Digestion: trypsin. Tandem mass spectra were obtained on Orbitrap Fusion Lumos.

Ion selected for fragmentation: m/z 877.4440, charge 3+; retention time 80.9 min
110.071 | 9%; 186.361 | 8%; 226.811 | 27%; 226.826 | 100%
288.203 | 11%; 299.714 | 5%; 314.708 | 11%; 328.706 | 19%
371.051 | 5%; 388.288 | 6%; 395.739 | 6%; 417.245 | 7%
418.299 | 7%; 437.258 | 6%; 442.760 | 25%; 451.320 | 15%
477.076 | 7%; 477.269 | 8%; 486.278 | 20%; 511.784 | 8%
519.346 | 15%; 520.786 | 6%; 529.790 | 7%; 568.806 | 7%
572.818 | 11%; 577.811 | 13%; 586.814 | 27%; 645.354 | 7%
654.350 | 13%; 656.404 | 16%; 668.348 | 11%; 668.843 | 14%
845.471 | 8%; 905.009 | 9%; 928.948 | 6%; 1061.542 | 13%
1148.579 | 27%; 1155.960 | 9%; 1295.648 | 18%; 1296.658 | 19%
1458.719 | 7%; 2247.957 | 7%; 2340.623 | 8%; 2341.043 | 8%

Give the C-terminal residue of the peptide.
Arginine, i.e. R.

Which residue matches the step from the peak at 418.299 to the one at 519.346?
Gap of 101.047 observed, consistent with residue mass 101.048 for threonine (T).

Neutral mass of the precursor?
The neutral mass is 2629.310 Da, from (m/z − 1.00728) × 3.

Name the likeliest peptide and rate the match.
(tmtpro)-ITHIDSSNYFSSESLVEELR (0.99)

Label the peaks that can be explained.
- y(2), 288.203
- y(3), 417.245
- y(5), 645.354
- y(7), 845.471
- y(9), 1061.542
- y(10), 1148.579
- y(11), 1295.648
- y(12), 1458.719
- b(1), 418.299
- b(2), 519.346
- b(3), 656.404
- b(3)++, 328.706
- b(5)++, 442.760
- b(6)++, 486.278
- b(7)++, 529.790
- b(8)++, 586.814
- b(9)++, 668.348
- b(6)-H2O++, 477.269
- b(7)-H2O++, 520.786
- b(8)-H2O++, 577.811
- H immonium, 110.071
- y(11) M+1, 1296.658